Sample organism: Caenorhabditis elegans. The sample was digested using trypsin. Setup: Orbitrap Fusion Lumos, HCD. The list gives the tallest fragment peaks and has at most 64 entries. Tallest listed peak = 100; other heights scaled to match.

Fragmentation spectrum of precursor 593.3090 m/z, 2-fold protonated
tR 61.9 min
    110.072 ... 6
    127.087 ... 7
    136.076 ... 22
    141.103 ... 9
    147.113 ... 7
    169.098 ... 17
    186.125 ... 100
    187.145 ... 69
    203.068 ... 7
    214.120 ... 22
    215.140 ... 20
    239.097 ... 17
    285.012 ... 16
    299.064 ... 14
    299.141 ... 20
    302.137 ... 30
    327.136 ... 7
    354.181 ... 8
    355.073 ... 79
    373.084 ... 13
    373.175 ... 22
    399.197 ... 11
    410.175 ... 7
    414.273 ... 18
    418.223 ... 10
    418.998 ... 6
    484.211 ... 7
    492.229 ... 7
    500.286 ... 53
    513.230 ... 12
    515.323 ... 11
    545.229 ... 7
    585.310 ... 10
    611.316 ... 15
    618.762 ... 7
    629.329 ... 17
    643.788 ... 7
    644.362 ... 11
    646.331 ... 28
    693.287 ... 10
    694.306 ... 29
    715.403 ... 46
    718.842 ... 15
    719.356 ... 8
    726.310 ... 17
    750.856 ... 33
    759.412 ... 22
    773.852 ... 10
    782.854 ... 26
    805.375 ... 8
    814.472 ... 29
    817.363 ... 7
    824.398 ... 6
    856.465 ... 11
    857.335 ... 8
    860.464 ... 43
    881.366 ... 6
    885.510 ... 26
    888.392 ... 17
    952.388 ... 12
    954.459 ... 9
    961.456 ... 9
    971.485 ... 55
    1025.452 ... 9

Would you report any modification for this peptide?
Modifications to report: none.

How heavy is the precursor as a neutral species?
1184.603 Da; that is (m/z − 1.00728) times 2.

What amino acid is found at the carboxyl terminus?
It is lysine (K).

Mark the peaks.
mz,ion
147.11,y(1)
187.15,a(2)
215.14,b(2)
354.18,internal-PAGQ
500.29,y(5)
611.32,y(6)-H2O
629.33,y(6)
856.47,y(8)
954.46,y(9)-NH3
971.49,y(9)

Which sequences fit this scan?
TLDNLEPAGQK 0.99

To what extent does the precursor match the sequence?
By calculation the m/z is 593.3091, which means an error of -0.2 ppm.

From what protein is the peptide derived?
UDP-glucuronosyltransferase (ugt-62, Q21603), residues 472 to 482.

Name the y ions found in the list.
y1, y5, y6, y8 and y9.

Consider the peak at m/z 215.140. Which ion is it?
The annotation at m/z 215.140 is b(2), which stands for the first 2 residues (TL), charge 1+.